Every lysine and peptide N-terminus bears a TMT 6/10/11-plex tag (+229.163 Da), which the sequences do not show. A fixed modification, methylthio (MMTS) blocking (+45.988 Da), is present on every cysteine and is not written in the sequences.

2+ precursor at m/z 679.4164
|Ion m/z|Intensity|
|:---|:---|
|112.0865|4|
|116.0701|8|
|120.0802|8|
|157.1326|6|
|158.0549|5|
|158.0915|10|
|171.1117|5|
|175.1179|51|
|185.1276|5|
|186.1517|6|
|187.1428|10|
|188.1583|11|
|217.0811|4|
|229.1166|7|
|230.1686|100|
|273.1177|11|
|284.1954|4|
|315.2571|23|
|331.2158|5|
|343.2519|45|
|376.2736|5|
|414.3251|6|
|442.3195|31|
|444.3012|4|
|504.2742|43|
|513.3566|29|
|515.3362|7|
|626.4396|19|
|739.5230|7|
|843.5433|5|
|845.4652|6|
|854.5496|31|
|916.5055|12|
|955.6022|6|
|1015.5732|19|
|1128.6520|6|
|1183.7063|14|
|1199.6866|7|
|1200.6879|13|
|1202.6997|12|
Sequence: LVALLDTLDR
Estimated probability: 99%
Close rivals: none close
Mods: only the fixed ones | Theoretical neutral mass: 1356.8180 Da | Error: +0.2 ppm | Share of listed intensity explained: 81% | Precursor neutral mass: 1356.818 Da | Order taken from the database: L8-D9
Ion assignments:
  112.0865 imm. R-NH3
  157.1326 AL-CO internal
  158.0915 y1-NH3
  171.1117 VA internal
  175.1179 y1
  185.1276 AL internal
  217.0811 DT internal
  229.1166 LD internal
  230.1686 cleaved tag
  273.1177 y2-NH3
  284.1954 VAL internal
  315.2571 a1
  343.2519 b1
  414.3251 a2
  442.3195 b2
  504.2742 y4
  513.3566 b3
  626.4396 b4
  739.5230 b5
  845.4652 y7
  854.5496 b6
  916.5055 y8
  955.6022 b7
  1015.5732 y9
  1183.7063 b9

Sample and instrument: Organisms in this study: Mus musculus and Rattus norvegicus. Proteins digested with trypsin, TMT 10-plex labelled, pooled, high-pH RP fractionated; biotinylated (formerly S-nitrosated) peptides enriched by avidin affinity; nano-LC C18 on Orbitrap, data-dependent CID MS/MS. Peptides were generated by digestion with trypsin. The experiment used Q Exactive HF as its mass spectrometer.